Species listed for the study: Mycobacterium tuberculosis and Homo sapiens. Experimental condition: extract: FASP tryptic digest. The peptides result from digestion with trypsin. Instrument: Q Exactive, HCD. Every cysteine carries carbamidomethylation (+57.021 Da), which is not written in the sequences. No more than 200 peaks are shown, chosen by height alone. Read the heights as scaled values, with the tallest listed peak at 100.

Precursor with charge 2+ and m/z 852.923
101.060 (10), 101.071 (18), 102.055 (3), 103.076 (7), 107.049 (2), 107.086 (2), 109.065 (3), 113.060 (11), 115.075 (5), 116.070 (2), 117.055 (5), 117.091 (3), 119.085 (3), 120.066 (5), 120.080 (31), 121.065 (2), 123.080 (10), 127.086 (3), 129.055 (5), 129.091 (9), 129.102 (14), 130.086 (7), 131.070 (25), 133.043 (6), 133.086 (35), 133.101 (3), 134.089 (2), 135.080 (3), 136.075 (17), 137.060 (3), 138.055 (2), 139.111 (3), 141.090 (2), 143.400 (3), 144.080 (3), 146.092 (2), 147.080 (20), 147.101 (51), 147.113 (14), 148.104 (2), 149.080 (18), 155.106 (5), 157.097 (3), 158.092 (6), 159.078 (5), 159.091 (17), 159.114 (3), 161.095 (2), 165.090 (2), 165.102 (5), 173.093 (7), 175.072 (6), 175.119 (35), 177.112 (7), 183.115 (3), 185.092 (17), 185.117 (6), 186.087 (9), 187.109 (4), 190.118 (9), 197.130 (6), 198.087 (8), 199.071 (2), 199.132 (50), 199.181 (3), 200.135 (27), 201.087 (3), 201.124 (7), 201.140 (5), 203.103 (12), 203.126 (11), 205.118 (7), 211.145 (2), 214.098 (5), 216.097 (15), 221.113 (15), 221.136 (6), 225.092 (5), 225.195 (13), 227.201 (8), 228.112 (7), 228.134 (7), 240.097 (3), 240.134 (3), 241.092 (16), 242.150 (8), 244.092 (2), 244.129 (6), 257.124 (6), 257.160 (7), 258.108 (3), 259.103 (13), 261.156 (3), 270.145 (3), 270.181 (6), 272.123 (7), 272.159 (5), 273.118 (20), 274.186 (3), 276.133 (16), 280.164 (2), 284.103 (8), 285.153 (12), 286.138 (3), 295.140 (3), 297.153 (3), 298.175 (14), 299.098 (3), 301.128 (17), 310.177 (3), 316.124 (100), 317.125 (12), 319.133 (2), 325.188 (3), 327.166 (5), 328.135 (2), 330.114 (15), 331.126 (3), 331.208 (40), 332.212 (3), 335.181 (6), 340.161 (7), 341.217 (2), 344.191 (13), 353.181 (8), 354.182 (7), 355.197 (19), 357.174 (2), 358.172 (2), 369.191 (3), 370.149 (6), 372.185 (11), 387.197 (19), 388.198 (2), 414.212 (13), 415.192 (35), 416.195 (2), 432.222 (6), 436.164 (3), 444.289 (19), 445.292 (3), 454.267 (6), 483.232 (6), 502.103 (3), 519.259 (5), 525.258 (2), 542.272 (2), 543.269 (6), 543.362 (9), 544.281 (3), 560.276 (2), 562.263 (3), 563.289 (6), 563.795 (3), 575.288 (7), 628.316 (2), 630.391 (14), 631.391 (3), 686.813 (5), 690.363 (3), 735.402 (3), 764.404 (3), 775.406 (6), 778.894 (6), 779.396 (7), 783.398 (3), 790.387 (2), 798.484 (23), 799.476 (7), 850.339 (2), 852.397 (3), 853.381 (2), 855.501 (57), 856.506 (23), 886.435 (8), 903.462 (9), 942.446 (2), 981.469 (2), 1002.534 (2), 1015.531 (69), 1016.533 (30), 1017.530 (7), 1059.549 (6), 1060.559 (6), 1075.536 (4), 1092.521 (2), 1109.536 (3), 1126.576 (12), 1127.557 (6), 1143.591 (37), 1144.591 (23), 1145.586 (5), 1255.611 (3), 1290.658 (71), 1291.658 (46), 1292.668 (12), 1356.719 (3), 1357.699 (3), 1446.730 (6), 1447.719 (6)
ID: [Carbamyl]-SQGVFQCGPASVIGVR [probable, 90%]
Modifications: carbamylation on the N-terminus | Chemical formula: C72H117N23O23S | Calculated mass: 1703.8413 Da | Bonds covered: 13 of 15 | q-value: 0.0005 | Protein: Protein-glutamine gamma-glutamyltransferase E (TGM3, Q08188) | Order taken from the database: S1-Q2, P9-A10
Assignments: 175.119 [y1+] | 274.186 [y2+] | 331.208 [y3+] | 444.289 [y4+] | 543.362 [y5+] | 630.391 [y6+] | 798.484 [y8+] | 855.501 [y9+] | 1015.531 [y10+] | 1143.591 [y11+] | 1290.658 [y12+] | 259.103 [b2+] | 316.124 [b3+] | 415.192 [b4+] | 562.263 [b5+] | 158.092 [y1-NH3+] | 257.160 [y2-NH3+] | 563.289 [y11-H2O++] | 778.894 [y15-H2O++] | 779.396 [y15-NH3++] | 241.092 [b2-H2O+] | 299.098 [b3-NH3+] | 387.197 [a4+] | 129.102 [internal GV-CO] | 157.097 [internal GV] | 159.114 [internal SV-CO] | 186.087 [internal QG] | 187.109 [internal SV] | 270.181 [internal VIG] | 276.133 [internal FQ] | 285.153 [internal QGV] | 355.197 [internal PASV] | 432.222 [internal QGVF] | 436.164 [internal FQC] | 101.071 [imm(Q)] | 120.080 [imm(F)] | 133.043 [imm(C(cam))] | 317.125 [b3+ isotope] | 332.212 [y3+ isotope] | 388.198 [a4+ isotope] | 416.195 [b4+ isotope] | 445.292 [y4+ isotope] | 563.795 [y11-H2O++ isotope] | 631.391 [y6+ isotope] | 856.506 [y9+ isotope] | 1016.533 [y10+ isotope] | 1017.530 [y10+ 2nd isotope] | 1144.591 [y11+ isotope] | 1145.586 [y11+ 2nd isotope] | 1291.658 [y12+ isotope] | 1292.668 [y12+ 2nd isotope]